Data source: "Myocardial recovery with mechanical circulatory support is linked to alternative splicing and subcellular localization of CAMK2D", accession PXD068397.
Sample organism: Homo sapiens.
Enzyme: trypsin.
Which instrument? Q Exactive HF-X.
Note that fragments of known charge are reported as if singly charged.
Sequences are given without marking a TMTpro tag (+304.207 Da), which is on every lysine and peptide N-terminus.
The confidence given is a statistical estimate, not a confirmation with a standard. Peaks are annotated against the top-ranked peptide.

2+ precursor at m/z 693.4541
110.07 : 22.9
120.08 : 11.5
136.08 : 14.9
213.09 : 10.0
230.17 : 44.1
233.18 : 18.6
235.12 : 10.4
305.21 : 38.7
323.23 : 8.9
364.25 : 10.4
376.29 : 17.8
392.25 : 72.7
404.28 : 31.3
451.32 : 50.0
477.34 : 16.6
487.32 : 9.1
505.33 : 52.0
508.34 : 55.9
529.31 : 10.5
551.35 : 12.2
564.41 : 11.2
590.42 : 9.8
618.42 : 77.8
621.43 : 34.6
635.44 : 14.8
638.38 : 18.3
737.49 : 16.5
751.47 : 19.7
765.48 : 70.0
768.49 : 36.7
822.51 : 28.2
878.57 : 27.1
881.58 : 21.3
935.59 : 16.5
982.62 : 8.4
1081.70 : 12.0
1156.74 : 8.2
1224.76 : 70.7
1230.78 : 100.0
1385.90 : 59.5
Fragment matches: b3 at 618.42, b1 at 392.25, b4 at 765.48, prec at 1385.90, y2 at 508.34, b2 at 505.33, y1 at 451.32, cleaved tag at 305.21, y4 at 768.49, y3 at 621.43, b5 at 878.57, y5 at 881.58, y4-NH3 at 751.47, a2 at 477.34, b6 at 935.59, a4 at 737.49, immonium F at 120.08, a1 at 364.25, a3 at 590.42, b2-H2O at 487.32
Match: SILFLGK (confidence 50%); else SLLFLGK (confidence 50%)
Mass alone cannot separate the I and L versions.
Neutral mass: 1384.894 Da